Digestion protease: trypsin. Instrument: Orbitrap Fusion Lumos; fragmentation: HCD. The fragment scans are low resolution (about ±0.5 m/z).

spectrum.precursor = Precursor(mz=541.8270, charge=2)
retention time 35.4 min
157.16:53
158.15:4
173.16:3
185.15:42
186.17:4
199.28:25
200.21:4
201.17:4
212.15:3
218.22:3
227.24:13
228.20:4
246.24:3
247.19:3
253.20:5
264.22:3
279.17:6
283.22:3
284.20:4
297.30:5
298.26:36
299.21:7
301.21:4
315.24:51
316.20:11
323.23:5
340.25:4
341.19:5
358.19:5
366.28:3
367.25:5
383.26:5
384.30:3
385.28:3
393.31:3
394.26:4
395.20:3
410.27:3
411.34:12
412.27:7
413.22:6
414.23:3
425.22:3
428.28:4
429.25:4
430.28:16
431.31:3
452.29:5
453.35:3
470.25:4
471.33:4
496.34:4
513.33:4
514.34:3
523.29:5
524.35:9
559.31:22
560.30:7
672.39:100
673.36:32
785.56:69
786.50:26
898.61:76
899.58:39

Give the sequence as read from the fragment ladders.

The precursor ion (m/z 541.8270, charge 2+) has a neutral mass of 1081.639 Da.

y ladder as read from the C-terminus, with water plus a proton (19.018) as the base:
y2 218.22: +199.20 = a gap consistent with A + K/Q
y3 315.24: +97.02 = P
y4 430.28: +115.04 = D
y5 559.31: +129.03 = E
y6 672.39: +113.08 = L/I
y7 785.56: +113.17 = L/I
y8 898.61: +113.05 = L/I
MH+ minus the last y ion: 184.04 = a gap consistent with A + L/I, or P + S

Reading the b ions from the N-terminus, with a proton (1.007) as the start:
b2 185.15: +184.14 = a gap consistent with A + L/I, or P + S
b3 298.26: +113.11 = L/I
b4 411.34: +113.08 = L/I
b5 524.35: +113.01 = L/I

Reading, N- to C-terminus: [184.14 Da]LLLEDP[199.20 Da] (unresolved stretches are given as masses). Any L could be I.

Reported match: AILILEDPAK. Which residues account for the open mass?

Gap 184.14 -> AI (184.121)
Gap 199.20 -> AK (199.132)
Total: 1081.638 Da calculated, 1081.639 Da from the precursor.

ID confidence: firm
Interpreted peaks: a2 157.16, b2 185.15, y2 218.22, y3-H2O 297.30, b3 298.26, y3 315.24, a4 383.26, b4 411.34, y4 430.28, y4 isotope 431.31, b5 524.35, y5 559.31, y5 isotope 560.30, y6 672.39, y6 isotope 673.36, y7 785.56, y7 isotope 786.50, y8 898.61, y8 isotope 899.58